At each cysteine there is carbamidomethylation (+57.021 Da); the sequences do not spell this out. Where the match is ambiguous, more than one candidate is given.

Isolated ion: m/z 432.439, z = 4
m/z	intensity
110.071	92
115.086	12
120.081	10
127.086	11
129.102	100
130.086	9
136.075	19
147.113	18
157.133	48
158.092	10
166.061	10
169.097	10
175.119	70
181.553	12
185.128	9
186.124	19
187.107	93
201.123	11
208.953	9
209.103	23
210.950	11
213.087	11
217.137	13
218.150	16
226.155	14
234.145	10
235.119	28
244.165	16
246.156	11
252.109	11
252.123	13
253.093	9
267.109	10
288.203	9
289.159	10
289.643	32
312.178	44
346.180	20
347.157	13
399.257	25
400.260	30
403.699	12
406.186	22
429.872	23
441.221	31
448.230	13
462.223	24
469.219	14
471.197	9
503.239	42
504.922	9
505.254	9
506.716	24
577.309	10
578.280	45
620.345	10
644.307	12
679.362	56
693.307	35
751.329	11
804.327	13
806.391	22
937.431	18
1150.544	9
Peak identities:
ion	m/z
y1	175.12
y2	246.16
y3	406.19
y4	503.24
y4++	252.12
b2	209.10
b10++	506.72
y1-NH3	158.09
immonium H	110.07
Peptide call: AHGDGPQHPDPDPCAR
Posterior probability: 90%
PTMs: only the fixed ones | Formula: C70H103N25O25S | Monoisotopic mass: 1725.7278 Da | Explained intensity: 21% | Bond coverage: 6 of 15 | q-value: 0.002 | Source protein: Protein Aster-A (GRAMD1A, Q96CP6) | Residues: 563-578 | Observed mass: 1725.727 Da
Probably mixed in: DVKPHNVMIDHEHR [z=4] - y2 312.18, y3 441.22, b5 577.31, y4 578.28, y5 693.31, y6 806.39, y7 937.43, y9 1150.54

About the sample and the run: Species in the dataset: Escherichia coli and Homo sapiens. Sample details: strain: A549; material: cells; treatment: 4% formaldehyde fixation; dose: 1 mM labeling reagent; time: 30 min labeling; medium: Ham's F-12K with 10% FBS. Protease used: trypsin. The mass spectrometer used was Orbitrap Eclipse, with HCD as the fragmentation method.